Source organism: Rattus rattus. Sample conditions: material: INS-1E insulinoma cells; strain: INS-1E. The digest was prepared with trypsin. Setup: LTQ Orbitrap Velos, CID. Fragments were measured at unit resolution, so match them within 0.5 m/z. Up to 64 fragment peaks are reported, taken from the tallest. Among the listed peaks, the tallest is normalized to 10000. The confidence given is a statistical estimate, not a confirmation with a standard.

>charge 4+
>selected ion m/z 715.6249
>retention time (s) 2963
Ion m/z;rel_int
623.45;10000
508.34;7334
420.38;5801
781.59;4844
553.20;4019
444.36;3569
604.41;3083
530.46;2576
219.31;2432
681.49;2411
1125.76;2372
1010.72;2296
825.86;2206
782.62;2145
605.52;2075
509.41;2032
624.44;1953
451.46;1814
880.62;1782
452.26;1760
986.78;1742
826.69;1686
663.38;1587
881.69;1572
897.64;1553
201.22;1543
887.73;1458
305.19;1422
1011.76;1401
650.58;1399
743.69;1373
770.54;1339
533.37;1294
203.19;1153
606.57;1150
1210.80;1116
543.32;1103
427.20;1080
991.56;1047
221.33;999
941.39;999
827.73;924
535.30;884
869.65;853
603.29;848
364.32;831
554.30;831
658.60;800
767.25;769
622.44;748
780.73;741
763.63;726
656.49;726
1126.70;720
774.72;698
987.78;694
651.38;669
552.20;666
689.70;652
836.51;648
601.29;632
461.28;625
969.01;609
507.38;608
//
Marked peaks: 451.46 = y1 +K(+304.21), 508.34 = y2 +G, 623.45 = y3 +D, 781.59 = y5 +SA, 880.62 = y6 +V, 825.86 = y14++, 305.19 = b2 +(+42.01)-M(+15.99)D, 553.20 = b4 +FT, 1210.80 = b7 +QPK(+304.21), 941.39 = b14++, 763.63 = y5-H2O, 535.30 = b4-H2O, 663.38 = b5-H2O, 509.41 = y2 isotope, 554.30 = b4 isotope, 624.44 = y3 isotope, 782.62 = y5 isotope
Potential peptides: {"(+42.01)-M(+15.99)DFTQPK(+304.21)PATALC(+57.02)GVVSADGK(+304.21)": "99%"}
Chemical formula: C110[13C]14H203N31[15N]2O39S2 | Calculated monoisotopic mass: 2858.4768 Da | Mass error: -2.2 ppm | Explained intensity: 41% | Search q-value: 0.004 | Protein match: Sister chromatid cohesion protein PDS5 homolog A (Pds5a, A4L9P7) | Observed mass: 2858.470 Da